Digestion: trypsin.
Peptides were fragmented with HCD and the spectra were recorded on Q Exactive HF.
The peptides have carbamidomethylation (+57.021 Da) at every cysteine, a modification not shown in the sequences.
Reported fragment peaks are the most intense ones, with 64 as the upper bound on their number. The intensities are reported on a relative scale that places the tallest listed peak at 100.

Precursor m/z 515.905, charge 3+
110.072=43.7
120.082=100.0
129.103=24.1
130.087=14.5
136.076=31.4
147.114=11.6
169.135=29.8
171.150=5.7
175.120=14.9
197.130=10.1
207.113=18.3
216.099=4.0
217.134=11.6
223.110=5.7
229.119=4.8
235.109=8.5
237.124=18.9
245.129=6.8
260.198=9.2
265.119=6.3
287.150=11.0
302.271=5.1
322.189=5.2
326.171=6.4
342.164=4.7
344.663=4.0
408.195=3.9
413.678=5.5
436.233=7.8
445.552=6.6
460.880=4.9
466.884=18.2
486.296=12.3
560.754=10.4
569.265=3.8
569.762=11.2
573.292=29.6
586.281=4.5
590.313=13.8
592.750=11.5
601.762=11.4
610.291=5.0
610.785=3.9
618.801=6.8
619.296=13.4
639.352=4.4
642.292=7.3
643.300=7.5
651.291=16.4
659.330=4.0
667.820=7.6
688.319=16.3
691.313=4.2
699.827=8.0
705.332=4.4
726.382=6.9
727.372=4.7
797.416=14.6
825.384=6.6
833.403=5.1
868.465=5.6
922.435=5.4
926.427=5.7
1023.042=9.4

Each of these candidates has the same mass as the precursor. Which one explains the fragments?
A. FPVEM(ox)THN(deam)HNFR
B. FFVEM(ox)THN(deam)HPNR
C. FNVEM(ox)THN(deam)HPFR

Option A. Matching b and y ions: 12 for A, 2 for B and 3 for C.

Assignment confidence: near certain, 99%
Annotation: y1 175.12; y2 322.19; y3 436.23; y4 573.29; y4(2+) 287.15; y5 688.32; y5(2+) 344.66; y6 825.38; y7 926.43; y9(2+) 601.76; y10(2+) 651.29; y11(3+) 466.88; b2 245.13; y9-64(2+) 569.76; y9-18(2+) 592.75; y10-64(2+) 619.30; y10-18(2+) 642.29; a2 217.13; int(PV-28) 169.14; int(PV) 197.13; int(VE) 229.12; int(PVE) 326.17; imm H 110.07; imm F 120.08